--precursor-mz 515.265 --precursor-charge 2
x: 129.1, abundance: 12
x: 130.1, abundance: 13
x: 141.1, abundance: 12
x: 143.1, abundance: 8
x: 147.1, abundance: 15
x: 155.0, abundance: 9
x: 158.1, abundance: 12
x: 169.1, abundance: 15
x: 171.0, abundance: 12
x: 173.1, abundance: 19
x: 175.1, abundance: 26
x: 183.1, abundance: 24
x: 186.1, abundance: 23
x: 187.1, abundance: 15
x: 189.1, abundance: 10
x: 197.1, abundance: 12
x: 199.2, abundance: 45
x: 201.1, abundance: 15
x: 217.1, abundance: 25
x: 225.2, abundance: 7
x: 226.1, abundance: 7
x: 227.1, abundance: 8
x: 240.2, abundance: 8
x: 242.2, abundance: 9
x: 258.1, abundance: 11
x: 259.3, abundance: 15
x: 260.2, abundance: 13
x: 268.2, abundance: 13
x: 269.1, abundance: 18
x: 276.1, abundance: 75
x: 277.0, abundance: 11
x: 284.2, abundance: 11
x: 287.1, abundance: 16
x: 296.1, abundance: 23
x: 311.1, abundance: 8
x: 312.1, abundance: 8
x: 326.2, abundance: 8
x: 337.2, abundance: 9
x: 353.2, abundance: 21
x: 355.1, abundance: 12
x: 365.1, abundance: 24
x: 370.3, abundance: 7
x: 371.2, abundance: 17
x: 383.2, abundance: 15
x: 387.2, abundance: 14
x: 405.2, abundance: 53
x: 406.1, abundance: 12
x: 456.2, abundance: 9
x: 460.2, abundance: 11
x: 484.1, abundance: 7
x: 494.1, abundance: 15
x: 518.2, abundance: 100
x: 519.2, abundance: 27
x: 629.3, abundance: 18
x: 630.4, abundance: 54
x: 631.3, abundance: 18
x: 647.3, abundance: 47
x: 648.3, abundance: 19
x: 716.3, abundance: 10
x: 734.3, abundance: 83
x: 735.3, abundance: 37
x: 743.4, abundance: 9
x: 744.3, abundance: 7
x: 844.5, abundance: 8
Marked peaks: 175.1 y1, 276.1 y2, 405.2 y3, 518.2 y4, 647.3 y5, 734.3 y6, 183.1 b2, 296.1 b3, 383.2 b4, 158.1 y1-NH3, 258.1 y2-H2O, 629.3 y5-H2O, 365.1 b4-H2O, 494.1 b5-H2O, 155.0 a2, 268.2 a3, 484.1 a5, 406.1 y3 M+1, 519.2 y4 M+1, 648.3 y5 M+1, 735.3 y6 M+1
Assignment: (-nh3)-QALSEIETR 0.99
Modified residues: ammonia loss on the N-terminus | Monoisotopic mass: 1028.5138 Da | Cleavages seen: 7 of 8 | Protein: Syntaxin-1A (Stx1a, O35526) | Position in protein: 190-198 | Species: Mus musculus | Precursor neutral mass: 1028.515 Da | Stretches of unproven order: Q1-A2

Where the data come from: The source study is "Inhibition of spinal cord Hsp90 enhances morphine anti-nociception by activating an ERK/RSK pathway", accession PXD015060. The sample was taken from Mus musculus. The sample: material: spinal cord lysate; extract: SDS-PAGE gel slice, in-gel trypsin digest. MS used: Orbitrap Fusion Lumos. Expect fragment mass errors of up to 0.5 m/z.